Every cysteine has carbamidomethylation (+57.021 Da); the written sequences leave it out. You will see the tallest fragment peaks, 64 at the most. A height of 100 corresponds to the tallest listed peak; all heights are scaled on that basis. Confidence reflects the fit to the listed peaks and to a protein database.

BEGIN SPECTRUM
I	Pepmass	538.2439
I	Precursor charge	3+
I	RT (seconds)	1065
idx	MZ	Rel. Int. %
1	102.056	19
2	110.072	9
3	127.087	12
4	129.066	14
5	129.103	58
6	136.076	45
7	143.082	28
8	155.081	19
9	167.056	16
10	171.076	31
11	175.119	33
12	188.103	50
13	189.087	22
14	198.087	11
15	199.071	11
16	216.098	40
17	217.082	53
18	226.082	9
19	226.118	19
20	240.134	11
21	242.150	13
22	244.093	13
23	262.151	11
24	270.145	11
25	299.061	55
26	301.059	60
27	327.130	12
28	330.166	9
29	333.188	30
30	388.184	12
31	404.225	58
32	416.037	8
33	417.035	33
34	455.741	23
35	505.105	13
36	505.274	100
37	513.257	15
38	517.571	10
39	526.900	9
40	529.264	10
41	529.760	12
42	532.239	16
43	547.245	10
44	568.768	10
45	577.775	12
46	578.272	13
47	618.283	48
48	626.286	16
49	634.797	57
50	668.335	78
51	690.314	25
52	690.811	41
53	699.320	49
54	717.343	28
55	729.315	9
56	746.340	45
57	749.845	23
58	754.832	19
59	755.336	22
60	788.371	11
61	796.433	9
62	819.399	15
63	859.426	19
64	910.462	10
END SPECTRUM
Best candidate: NTENEDNKYTAASR
Probability correct: 99%
Mods: none; Formula: C64H101N21O28; Calculated monoisotopic mass: 1611.7125 Da; Bonds covered: 13 of 13; Protein match: Breast cancer type 2 susceptibility protein (BRCA2, P51587); Position in protein: 1316-1329; Measured neutral mass: 1611.710 Da; Order taken from the database: none
What each peak is: 102.056 Imm-E, 136.076 Imm-Y, 143.082 AA internal, 175.119 y1, 188.103 a2, 198.087 b2-H2O, 199.071 b2-NH3, 216.098 b2, 226.082 EN-H2O internal, 244.093 EN internal, 262.151 y2, 327.130 b3-H2O, 333.188 y3, 404.225 y4, 455.741 y8(2+), 505.274 y5, 513.257 y9(2+), 532.239 precursor-H2O(3+), 568.768 y10-H2O(2+), 577.775 y10(2+), 578.272 y10(2+) isotope, 626.286 y11-NH3(2+), 634.797 y11(2+), 668.335 y6, 690.314 y12-H2O(2+), 690.811 y12-NH3(2+), 699.320 y12(2+), 749.845 y13(2+), 796.433 y7

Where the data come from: Source organism: Homo sapiens. Experimental condition: strain: HEK293T; medium: DMEM with 10% fetal calf serum and 2 mM glutamine; method: Q Exactive, HCD, label-free. Digested with trypsin. Method used for fragmentation: HCD.